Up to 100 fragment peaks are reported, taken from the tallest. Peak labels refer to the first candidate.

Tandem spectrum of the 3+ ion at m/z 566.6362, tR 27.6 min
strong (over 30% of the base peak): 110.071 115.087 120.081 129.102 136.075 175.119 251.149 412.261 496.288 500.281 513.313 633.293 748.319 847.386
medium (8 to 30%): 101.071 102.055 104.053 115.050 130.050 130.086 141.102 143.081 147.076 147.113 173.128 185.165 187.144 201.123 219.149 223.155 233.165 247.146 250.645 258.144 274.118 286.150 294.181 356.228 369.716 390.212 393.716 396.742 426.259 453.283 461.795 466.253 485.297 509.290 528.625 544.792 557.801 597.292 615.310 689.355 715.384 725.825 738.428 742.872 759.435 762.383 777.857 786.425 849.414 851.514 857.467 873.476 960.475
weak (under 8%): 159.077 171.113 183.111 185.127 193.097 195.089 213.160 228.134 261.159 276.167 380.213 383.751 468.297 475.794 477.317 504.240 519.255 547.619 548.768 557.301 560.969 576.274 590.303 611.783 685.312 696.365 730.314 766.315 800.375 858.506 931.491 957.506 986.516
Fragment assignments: 175.119 [y1+]; 390.212 [y3+]; 519.255 [y4+]; 576.274 [y5+]; 633.293 [y6+]; 748.319 [y7+]; 847.386 [y8+]; 960.475 [y9+]; 286.150 [b2+]; 496.288 [b4+]; 738.428 [b5+]; 369.716 [b5++]; 851.514 [b6+]; 426.259 [b6++]; 475.794 [b7++]; 762.383 [b13++]; 730.314 [y7-H2O+]; 689.355 [b12-H2O++]; 468.297 [a4+]; 560.969 [prec-NH3+++]; 453.283 [internal PLK[+114.0429]]; 101.071 [immonium Q]; 102.055 [immonium E]
Ranking:
1. REPLK[+114.0429]LVDGGESQR, firm, 99%
Modifications: a diglycine remnant of ubiquitin on K5
Calculated mass: 1696.8856 Da
Error: +0.7 ppm
Neutral mass: 1696.887 Da

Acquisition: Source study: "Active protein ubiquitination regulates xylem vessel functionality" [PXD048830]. Sample organism: Arabidopsis thaliana. Sample details: material: seedling; treatment: dexamethasone (DEX); dose: 10 uM; time: 6 h; medium: Murashige and Skoog medium; extract: ubiquitin remnant (K-ε-GG) peptide immunoprecipitation. Proteins were digested with trypsin. Run on Q Exactive Plus, fragmented with HCD.